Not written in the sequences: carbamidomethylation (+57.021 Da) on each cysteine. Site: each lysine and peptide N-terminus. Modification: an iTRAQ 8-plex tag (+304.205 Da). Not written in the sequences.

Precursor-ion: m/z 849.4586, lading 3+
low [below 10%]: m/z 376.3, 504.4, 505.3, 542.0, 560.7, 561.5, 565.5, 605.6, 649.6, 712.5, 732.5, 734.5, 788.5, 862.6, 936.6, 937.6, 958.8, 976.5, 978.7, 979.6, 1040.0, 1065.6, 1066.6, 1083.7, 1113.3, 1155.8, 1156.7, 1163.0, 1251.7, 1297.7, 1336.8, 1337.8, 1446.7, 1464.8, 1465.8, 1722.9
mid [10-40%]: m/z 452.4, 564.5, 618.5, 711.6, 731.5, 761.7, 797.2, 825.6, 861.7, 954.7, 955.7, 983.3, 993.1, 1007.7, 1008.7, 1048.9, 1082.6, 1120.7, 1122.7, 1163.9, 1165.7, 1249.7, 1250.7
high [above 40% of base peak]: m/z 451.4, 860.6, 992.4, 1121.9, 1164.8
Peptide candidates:
1. AELLEFLESQQENM(ox)IK | 99%
Molecular formula: C98[13C]14H184N26[15N]2O36S
Calculated mass: 2545.3559 Da
Backbone bonds with an ion: 15 of 15
Source protein: DnaJ heat shock protein family (Hsp40) member C13 (Dnajc13, A0A8I6AFJ7)
Location: 1658-1673
Precursor neutral mass: 2545.354 Da
Annotation: 451.4 [y1], 564.5 [y2], 711.6 [y3], 825.6 [y4], 954.7 [y5], 1082.6 [y6], 542.0 [y6++], 1297.7 [y8], 649.6 [y8++], 376.3 [b1], 505.3 [b2], 618.5 [b3], 731.5 [b4], 860.6 [b5], 1007.7 [b6], 1120.7 [b7], 1249.7 [b8], 1336.8 [b9], 1464.8 [b10], 797.2 [b11++], 992.4 [b14++], 1048.9 [b15++], 936.6 [y5-H2O], 937.6 [y5-NH3], 1065.6 [y6-NH3], 761.7 [y10-H2O++], 983.3 [b14-H2O++], 452.4 [y1 iso1], 565.5 [y2 iso1], 712.5 [y3 iso1], 732.5 [b4 iso1], 955.7 [y5 iso1], 1008.7 [b6 iso1], 1066.6 [y6-NH3 iso1], 1083.7 [y6 iso1], 1250.7 [b8 iso1], 1337.8 [b9 iso1], 1465.8 [b10 iso1]

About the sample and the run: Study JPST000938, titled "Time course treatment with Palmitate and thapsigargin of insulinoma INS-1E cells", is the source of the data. Origin (species): Rattus rattus. Recorded for this sample: material: INS-1E insulinoma cells; strain: INS-1E. Digestion was done with trypsin. Which instrument and fragmentation? LTQ Orbitrap Velos and CID. Fragment masses are of low resolution, good to about 0.5 m/z.